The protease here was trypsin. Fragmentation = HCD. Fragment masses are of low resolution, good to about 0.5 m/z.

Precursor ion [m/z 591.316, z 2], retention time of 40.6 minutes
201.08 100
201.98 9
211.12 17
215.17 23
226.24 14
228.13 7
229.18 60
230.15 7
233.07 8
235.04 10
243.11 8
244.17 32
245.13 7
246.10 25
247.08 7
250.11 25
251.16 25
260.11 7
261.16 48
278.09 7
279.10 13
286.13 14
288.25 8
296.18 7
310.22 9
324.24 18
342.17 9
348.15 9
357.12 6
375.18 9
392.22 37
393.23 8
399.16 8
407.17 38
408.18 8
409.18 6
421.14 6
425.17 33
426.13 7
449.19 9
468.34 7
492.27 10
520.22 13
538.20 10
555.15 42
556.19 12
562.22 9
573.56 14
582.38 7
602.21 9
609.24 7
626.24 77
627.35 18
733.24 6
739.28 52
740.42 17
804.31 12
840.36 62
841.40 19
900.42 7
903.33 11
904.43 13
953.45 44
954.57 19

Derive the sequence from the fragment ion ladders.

Charge 2+ and m/z 591.316 put the neutral mass of the precursor at 1180.617 Da.

y series, read from the C-terminus, starting from water plus a proton (19.018):
y2 261.16: +242.14 = possibly E + L/I, or K/Q + N
y3 392.22: +131.06 = M
y4 555.15: +162.93 = Y
y5 626.24: +71.09 = A
y6 739.28: +113.04 = L/I
y7 840.36: +101.08 = T
y8 953.45: +113.09 = L/I
Remaining mass between the last y ion and MH+: 228.17 = possibly D + L/I, or E + V, or M + P, or N + N

b ladder as read from the N-terminus, with a proton (1.007) as the base:
b2 229.18: +228.17 = possibly D + L/I, or E + V, or M + P, or N + N
b3 342.17: +112.99 = L/I

Result: [228.17 Da]LTLAYM[242.14 Da], incomplete where a mass is shown. L is written for L/I.

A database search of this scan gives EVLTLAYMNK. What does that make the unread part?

228.17: EV, 228.111 by calculation
242.14: NK, 242.138 by calculation
Total: 1180.616 Da calculated, 1180.617 Da from the precursor.

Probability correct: 0.99
Ion assignments: 201.08 -> a2; 211.12 -> b2-H2O; 229.18 -> b2; 243.11 -> y2-H2O; 261.16 -> y2; 324.24 -> b3-H2O; 342.17 -> b3; 375.18 -> y3-NH3; 392.22 -> y3; 393.23 -> y3 iso1; 425.17 -> b4-H2O; 426.13 -> b4-H2O iso1; 538.20 -> b5-H2O or y4-NH3; 555.15 -> y4; 582.38 -> p-H2O^2+; 626.24 -> y5; 739.28 -> y6; 740.42 -> y6 iso1; 840.36 -> y7; 841.40 -> y7 iso1; 903.33 -> b8-H2O; 953.45 -> y8; 954.57 -> y8 iso1